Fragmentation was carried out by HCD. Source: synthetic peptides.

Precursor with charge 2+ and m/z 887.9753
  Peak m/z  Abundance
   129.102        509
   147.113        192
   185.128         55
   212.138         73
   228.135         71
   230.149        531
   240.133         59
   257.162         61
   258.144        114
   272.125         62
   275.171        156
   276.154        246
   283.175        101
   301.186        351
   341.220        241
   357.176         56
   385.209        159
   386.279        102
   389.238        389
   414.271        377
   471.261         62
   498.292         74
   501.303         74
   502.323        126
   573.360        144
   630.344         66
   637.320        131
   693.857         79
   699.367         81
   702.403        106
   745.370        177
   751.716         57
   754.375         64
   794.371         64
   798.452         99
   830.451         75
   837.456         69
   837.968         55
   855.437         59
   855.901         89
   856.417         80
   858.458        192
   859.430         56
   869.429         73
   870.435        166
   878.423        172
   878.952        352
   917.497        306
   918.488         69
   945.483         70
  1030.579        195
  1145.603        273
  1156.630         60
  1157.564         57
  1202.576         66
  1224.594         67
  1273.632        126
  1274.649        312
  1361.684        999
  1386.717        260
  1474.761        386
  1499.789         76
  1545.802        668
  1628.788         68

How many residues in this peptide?
16 residues.

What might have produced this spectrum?
TKAISEDLSQEAILEK
Chance of being right: 99%
Runners-up: nothing close

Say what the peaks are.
{"129.10": "y1-H2O", "147.11": "y1", "185.13": "AI internal", "212.14": "b2-H2O", "230.15": "b2", "258.14": "y2-H2O", "276.15": "y2", "283.18": "b3-H2O", "301.19": "b3", "386.28": "a4", "389.24": "y3", "414.27": "b4", "501.30": "b5", "502.32": "y4", "573.36": "y5", "630.34": "b6", "637.32": "b12++", "693.86": "b13++", "702.40": "y6", "745.37": "b7", "830.45": "y7", "837.46": "y15++", "858.46": "b8", "917.50": "y8", "945.48": "b9", "1030.58": "y9", "1145.60": "y10", "1202.58": "b11", "1273.63": "b12", "1274.65": "y11", "1361.68": "y12", "1386.72": "b13", "1474.76": "y13", "1499.79": "b14", "1545.80": "y14"}

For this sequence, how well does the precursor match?
The error is 0.0 ppm relative to the theoretical m/z of 887.9753.

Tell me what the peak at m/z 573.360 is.
That's y5 at m/z 573.360, in other words the last 5 residues (AILEK), charge 1+.